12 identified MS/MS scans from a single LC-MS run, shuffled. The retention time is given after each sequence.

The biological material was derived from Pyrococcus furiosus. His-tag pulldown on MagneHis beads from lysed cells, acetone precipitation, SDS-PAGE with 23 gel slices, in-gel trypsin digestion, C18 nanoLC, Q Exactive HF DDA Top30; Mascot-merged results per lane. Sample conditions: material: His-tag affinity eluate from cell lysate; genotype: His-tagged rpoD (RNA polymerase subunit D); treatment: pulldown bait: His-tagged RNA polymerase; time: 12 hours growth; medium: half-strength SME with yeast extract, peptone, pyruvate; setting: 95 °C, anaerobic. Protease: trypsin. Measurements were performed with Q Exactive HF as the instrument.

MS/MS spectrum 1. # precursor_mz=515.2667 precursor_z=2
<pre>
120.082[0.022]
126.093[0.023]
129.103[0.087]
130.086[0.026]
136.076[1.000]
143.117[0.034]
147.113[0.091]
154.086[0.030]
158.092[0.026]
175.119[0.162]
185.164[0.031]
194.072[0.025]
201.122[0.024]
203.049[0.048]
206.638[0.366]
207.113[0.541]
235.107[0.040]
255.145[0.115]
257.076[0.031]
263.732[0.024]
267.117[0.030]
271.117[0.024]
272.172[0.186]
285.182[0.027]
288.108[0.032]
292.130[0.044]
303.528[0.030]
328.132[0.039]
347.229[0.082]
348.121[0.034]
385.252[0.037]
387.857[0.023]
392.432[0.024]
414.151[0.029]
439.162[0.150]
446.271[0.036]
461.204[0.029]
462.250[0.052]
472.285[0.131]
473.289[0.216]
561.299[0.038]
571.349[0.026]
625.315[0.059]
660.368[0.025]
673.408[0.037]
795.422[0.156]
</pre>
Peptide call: AYGLYDSLK, probability 0.99
Fragment assignments: 129.103 is y1-H2O | 130.086 is y1-NH3 | 136.076 is imm(Y) | 147.113 is y1 | 201.122 is int. SL | 207.113 is a2 | 235.107 is b2 | 292.130 is b3 | 347.229 is y3 | 462.250 is y4 | 625.315 is y5 | 795.422 is y7
Elution time: 30.3 minutes

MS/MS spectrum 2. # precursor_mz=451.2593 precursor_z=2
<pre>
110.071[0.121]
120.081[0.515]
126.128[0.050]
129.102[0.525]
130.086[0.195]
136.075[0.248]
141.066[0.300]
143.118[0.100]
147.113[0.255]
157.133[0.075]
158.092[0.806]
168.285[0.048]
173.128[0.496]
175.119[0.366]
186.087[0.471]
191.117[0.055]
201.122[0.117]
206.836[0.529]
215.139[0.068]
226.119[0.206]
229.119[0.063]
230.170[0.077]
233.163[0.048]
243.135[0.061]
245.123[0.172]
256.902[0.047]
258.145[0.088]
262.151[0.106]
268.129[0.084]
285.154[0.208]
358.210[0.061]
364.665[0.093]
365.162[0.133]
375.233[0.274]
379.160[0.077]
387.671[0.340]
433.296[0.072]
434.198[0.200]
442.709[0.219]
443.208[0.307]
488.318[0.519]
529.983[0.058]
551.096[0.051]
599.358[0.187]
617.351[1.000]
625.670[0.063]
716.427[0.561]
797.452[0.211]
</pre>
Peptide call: NAVEIISR, probability 0.99
Fragment assignments: 158.092 is a2 | 173.128 is int. IS-CO | 175.119 is y1 | 186.087 is b2 | 201.122 is int. IS | 215.139 is int. EI-CO | 229.119 is int. VE | 243.135 is int. EI | 245.123 is y2-NH3 | 262.151 is y2 | 268.129 is b3-NH3 | 285.154 is b3 | 358.210 is y3-NH3 | 375.233 is y3 | 488.318 is y4 | 617.351 is y5 | 716.427 is y6
Elution time: 24.0 minutes

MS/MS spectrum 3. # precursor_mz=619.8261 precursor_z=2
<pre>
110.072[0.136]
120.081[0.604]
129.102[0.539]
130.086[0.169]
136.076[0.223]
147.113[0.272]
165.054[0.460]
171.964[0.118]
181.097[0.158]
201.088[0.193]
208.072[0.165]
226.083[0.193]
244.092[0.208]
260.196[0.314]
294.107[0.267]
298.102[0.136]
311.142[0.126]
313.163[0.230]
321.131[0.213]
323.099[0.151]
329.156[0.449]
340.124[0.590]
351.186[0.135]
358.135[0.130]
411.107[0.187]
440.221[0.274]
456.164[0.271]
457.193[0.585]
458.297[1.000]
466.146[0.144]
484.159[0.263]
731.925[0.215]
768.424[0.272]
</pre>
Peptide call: ENNIFYPTLK, probability 0.99
Fragment assignments: 120.081 is imm(F) | 129.102 is y1-H2O | 130.086 is y1-NH3 | 136.076 is imm(Y) | 147.113 is y1 | 226.083 is b2-H2O | 244.092 is b2 | 260.196 is y2 | 340.124 is b3-H2O | 358.135 is b3 | 458.297 is y4 | 768.424 is y6
Elution time: 35.9 minutes

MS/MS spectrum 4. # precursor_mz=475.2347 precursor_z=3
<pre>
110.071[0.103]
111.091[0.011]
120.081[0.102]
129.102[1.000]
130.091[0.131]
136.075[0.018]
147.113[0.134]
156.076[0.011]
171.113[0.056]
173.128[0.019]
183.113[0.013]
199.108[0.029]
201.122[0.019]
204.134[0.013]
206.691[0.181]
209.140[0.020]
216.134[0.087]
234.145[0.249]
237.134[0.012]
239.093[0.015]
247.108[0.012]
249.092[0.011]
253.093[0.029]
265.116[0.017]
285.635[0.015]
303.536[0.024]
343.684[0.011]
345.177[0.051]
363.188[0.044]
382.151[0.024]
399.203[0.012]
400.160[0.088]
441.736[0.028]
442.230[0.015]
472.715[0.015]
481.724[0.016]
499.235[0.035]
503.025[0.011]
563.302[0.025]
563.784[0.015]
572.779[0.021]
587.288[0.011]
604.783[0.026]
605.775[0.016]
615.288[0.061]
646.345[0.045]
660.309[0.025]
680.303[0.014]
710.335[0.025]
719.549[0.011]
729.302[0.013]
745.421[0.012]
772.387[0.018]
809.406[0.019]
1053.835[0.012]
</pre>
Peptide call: SKFDHVM[Oxidation]TVESK, probability 0.99
Fragment assignments: 110.071 is imm(H) | 120.081 is imm(F) | 129.102 is y1-H2O | 147.113 is y1 | 199.108 is b2-NH3 | 216.134 is b2 | 234.145 is y2 | 345.177 is y3-H2O | 363.188 is y3 | 400.160 is int. FDH | 472.715 is b8-H2O(2+) | 481.724 is b8(2+) | 563.302 is y5 | 604.783 is y10(2+) | 615.288 is b5 | 646.345 is y6-CH4SO | 710.335 is y6 | 809.406 is y7
Elution time: 15.7 minutes

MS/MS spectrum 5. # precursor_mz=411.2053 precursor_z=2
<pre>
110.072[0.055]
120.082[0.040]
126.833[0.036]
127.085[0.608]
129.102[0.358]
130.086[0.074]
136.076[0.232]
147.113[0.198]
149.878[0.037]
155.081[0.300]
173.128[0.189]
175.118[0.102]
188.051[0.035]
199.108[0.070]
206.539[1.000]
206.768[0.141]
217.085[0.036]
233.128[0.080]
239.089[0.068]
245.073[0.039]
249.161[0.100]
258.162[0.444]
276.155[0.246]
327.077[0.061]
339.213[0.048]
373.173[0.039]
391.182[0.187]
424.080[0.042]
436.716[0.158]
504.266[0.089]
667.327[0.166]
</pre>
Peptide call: GPYIDEK, probability 0.99
Fragment assignments: 127.085 is a2 | 129.102 is y1-H2O | 130.086 is y1-NH3 | 136.076 is imm(Y) | 147.113 is y1 | 155.081 is b2 | 276.155 is y2 | 373.173 is y3-H2O | 391.182 is y3 | 504.266 is y4 | 667.327 is y5
Elution time: 16.8 minutes

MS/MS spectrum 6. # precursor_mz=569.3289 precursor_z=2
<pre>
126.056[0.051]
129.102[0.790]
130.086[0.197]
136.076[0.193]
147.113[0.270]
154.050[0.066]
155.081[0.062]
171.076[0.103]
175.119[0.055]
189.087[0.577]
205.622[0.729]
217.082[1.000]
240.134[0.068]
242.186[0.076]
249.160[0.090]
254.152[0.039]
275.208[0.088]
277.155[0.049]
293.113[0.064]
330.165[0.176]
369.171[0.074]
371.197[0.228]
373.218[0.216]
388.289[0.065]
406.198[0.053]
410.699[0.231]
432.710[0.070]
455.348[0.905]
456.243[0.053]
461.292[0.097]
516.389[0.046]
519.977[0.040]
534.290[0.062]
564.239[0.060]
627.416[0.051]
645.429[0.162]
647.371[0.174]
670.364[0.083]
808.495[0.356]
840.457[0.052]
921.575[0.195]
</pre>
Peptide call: SELYEKLKK, probability 0.99
Fragment assignments: 129.102 is y1-H2O | 130.086 is y1-NH3 | 136.076 is imm(Y) | 147.113 is y1 | 189.087 is a2 | 217.082 is b2 | 242.186 is int. KL | 249.160 is int. LY-CO | 275.208 is y2 | 277.155 is int. LY | 293.113 is int. YE | 330.165 is b3 | 388.289 is y3 | 406.198 is int. ELY | 461.292 is y7(2+) | 516.389 is y4 | 534.290 is int. LYEK | 627.416 is y5-H2O | 645.429 is y5 | 808.495 is y6 | 921.575 is y7
Elution time: 17.8 minutes

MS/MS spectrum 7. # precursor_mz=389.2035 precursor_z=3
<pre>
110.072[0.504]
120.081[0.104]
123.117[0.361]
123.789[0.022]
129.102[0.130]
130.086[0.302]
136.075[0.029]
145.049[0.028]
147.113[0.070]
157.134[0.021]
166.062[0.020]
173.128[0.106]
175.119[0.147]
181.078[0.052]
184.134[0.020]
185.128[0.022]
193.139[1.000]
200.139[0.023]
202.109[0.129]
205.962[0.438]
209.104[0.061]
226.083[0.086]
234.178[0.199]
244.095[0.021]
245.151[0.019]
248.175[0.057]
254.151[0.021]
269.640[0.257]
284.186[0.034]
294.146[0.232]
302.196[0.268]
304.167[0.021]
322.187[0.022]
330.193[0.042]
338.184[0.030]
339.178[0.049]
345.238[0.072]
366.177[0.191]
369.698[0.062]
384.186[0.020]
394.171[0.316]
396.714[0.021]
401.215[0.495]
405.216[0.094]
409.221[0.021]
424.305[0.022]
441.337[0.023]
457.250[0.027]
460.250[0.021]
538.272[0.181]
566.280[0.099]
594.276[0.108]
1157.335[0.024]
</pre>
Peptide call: ENIASIHPER, probability 0.99
Fragment assignments: 110.072 is imm(H) | 175.119 is y1 | 226.083 is b2-H2O | 244.095 is b2 | 269.640 is y4(2+) | 338.184 is int. SIH | 369.698 is y6(2+) | 384.186 is y3-NH3 | 401.215 is y3 | 405.216 is y7(2+) | 409.221 is int. ASIH | 538.272 is y4
Elution time: 19.6 minutes

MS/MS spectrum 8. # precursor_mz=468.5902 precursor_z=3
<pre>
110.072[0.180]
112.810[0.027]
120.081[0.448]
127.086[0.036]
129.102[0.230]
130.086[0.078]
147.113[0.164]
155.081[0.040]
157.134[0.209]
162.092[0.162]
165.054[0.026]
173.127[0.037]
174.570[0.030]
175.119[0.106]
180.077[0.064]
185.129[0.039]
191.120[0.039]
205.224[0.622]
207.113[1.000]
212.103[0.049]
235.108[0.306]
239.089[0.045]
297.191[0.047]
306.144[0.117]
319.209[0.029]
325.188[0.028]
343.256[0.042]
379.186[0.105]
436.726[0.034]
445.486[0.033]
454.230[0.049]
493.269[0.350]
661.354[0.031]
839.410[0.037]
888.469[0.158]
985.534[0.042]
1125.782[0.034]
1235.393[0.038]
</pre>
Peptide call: SFAIPGGLEEQKK, probability 0.99
Fragment assignments: 120.081 is imm(F) | 127.086 is int. PG-CO | 129.102 is y1-H2O | 130.086 is y1-NH3 | 147.113 is y1 | 155.081 is int. PG | 157.134 is int. AI-CO | 185.129 is int. AI | 207.113 is a2 | 212.103 is int. PGG | 235.108 is b2 | 306.144 is b3 | 325.188 is int. IPGG | 454.230 is int. PGGLE | 493.269 is y9(2+) | 661.354 is y5 | 888.469 is y8 | 985.534 is y9
Elution time: 30.4 minutes

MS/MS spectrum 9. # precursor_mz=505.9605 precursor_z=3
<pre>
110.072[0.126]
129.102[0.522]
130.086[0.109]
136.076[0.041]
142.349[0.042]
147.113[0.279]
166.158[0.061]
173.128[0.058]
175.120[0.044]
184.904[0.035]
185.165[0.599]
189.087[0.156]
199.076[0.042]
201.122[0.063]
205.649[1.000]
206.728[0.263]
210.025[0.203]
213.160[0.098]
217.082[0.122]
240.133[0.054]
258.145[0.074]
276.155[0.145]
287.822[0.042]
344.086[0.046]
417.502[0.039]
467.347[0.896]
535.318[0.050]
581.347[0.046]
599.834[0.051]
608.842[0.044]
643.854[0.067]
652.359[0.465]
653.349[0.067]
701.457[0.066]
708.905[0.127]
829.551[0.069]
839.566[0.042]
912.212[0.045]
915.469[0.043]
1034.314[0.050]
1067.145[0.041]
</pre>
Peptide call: VLSEEEKKALLEK, probability 0.99
Fragment assignments: 129.102 is y1-H2O | 130.086 is y1-NH3 | 147.113 is y1 | 185.165 is a2 | 213.160 is b2 | 258.145 is y2-H2O | 276.155 is y2 | 535.318 is y9-H2O(2+) | 599.834 is y10-H2O(2+) | 608.842 is y10(2+) | 652.359 is y11(2+) | 701.457 is y6 | 708.905 is y12(2+) | 829.551 is y7
Elution time: 21.6 minutes

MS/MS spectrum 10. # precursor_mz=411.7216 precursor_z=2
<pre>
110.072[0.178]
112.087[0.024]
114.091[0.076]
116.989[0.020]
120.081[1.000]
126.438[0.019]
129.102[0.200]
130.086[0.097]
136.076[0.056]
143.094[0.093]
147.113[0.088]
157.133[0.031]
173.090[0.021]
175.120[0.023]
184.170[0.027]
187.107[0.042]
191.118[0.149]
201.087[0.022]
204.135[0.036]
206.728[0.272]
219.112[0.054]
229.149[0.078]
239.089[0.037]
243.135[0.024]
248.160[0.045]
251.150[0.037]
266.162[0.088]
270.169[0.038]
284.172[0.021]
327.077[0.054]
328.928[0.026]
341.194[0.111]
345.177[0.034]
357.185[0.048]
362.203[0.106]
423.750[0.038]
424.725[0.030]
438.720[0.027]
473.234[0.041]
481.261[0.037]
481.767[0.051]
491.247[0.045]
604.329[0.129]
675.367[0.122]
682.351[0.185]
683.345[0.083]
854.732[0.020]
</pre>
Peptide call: FAIENTK, probability 0.99
Fragment assignments: 120.081 is imm(F) | 129.102 is y1-H2O | 130.086 is y1-NH3 | 147.113 is y1 | 191.118 is a2 | 219.112 is b2 | 243.135 is int. IE | 248.160 is y2 | 345.177 is y3-NH3 | 362.203 is y3 | 473.234 is y4-H2O | 491.247 is y4 | 604.329 is y5 | 675.367 is y6
Elution time: 20.6 minutes

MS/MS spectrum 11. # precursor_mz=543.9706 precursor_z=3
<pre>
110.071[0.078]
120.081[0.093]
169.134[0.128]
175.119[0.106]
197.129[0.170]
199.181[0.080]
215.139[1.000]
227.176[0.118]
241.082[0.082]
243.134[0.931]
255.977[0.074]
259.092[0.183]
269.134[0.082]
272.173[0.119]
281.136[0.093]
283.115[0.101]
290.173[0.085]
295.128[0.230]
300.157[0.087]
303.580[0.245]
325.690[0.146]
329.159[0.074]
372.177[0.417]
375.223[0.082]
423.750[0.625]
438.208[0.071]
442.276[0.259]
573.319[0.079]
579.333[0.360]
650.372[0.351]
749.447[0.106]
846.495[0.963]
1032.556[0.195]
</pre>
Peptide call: IEEILADPVAHGIPR, probability 0.99
Fragment assignments: 110.071 is imm(H) | 169.134 is int. PV-CO | 175.119 is y1 | 197.129 is int. PV | 199.181 is int. IL-CO | 215.139 is a2 | 227.176 is int. IL | 241.082 is int. EE-H2O | 243.134 is b2 | 259.092 is int. EE | 272.173 is y2 | 290.173 is y5(2+) | 300.157 is int. LAD | 325.690 is y6(2+) | 372.177 is b3 | 375.223 is y7(2+) | 423.750 is y8(2+) | 442.276 is y4 | 573.319 is y11(2+) | 579.333 is y5 | 650.372 is y6 | 749.447 is y7 | 846.495 is y8 | 1032.556 is y10
Elution time: 35.7 minutes

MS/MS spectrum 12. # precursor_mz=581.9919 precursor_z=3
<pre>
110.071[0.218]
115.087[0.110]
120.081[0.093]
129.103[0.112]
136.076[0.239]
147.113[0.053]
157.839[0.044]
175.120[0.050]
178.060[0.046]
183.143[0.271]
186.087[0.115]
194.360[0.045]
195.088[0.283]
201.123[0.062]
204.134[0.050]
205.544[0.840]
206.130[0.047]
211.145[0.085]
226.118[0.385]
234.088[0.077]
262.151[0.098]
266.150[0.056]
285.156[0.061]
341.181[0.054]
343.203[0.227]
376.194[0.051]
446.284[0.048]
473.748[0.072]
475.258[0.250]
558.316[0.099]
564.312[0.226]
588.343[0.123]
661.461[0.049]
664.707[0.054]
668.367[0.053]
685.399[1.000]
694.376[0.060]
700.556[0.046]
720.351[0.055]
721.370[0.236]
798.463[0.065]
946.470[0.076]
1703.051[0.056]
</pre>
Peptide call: GHLLHYPQIPLVNSR, probability 0.99
Fragment assignments: 110.071 is imm(H) | 136.076 is imm(Y) | 175.120 is y1 | 195.088 is b2 | 211.145 is int. IP | 226.118 is int. PQ | 262.151 is y2 | 343.203 is y6(2+) | 376.194 is y3 | 473.748 is b8(2+) | 475.258 is y4 | 558.316 is b5 | 588.343 is y5 | 668.367 is y6-NH3 | 685.399 is y6 | 721.370 is b6
Elution time: 43.5 minutes